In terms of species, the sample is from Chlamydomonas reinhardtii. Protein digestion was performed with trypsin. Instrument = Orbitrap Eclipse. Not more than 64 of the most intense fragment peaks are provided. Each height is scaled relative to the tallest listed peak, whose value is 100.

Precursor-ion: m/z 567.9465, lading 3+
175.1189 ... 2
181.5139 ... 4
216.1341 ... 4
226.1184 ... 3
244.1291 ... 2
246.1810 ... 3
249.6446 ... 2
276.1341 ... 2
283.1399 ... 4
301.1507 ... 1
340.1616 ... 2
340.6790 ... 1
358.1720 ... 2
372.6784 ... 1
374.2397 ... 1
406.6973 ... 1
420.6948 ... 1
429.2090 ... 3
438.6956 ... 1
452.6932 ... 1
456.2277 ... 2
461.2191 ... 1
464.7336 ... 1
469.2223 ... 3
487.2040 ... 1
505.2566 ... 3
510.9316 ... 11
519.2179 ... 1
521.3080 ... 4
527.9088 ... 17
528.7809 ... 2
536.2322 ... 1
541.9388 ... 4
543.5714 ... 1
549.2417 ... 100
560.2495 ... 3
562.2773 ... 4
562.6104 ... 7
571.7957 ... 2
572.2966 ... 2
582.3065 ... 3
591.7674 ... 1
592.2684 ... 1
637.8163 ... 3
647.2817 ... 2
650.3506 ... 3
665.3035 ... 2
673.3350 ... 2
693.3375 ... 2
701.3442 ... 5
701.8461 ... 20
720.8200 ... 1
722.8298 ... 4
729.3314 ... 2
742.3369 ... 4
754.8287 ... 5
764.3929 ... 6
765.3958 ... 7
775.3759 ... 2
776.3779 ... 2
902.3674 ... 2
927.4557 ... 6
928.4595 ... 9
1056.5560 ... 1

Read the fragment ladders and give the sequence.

Neutral mass 1700.818 Da (precursor m/z 567.9465, 3+).

y ladder from the C-terminus, baseline water + proton = 19.018:
y2 246.1810: +227.1632 = a gap, perhaps K + V
y3 374.2397: +128.0587 = Q
y4 521.3080: +147.0683 = F
y5 650.3506: +129.0426 = E
y6 764.3929: +114.0423 = N
y7 927.4557: +163.0628 = Y
Interval from the last y ion to the full peptide (MH+): 774.37 = a gap (residues unknown)

Starting from a proton (1.007), the b series reads from the N-terminus:
b 301.1507: +300.1434 = a gap (residues unknown)
b 358.1720: +57.0213 = G
b 429.2090: +71.0370 = A
b 560.2495: +131.0405 = M
b 647.2817: +87.0322 = S
b 775.3759: +128.0942 = K

That gives [300.1434]GAMSKYNEFQ[227.1632]; these steps do not settle the rest.

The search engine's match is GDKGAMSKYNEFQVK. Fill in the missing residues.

300.1434 = GDK (calculated 300.143)
227.1632 = VK (calculated 227.163)
Total: 1700.819 Da calculated, 1700.818 Da from the precursor.

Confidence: 0.99
Identified fragments: 246.1810 y2+ +VK; 374.2397 y3+ +Q; 521.3080 y4+ +F; 650.3506 y5+ +E; 764.3929 y6+ +N; 927.4557 y7+ +Y; 571.7957 y9++ +SK; 701.3442 y12++ +GAM; 765.3958 y13++ +K; 301.1507 b3+ +GDK; 358.1720 b4+ +G; 429.2090 b5+ +A; 560.2495 b6+ +M; 647.2817 b7+ +S; 775.3759 b8+ +K; 283.1399 b3-H2O+; 340.1616 b4-H2O+; 562.2773 p-NH3+++; 562.6104 p-NH3+++ M+1; 572.2966 y9++ M+1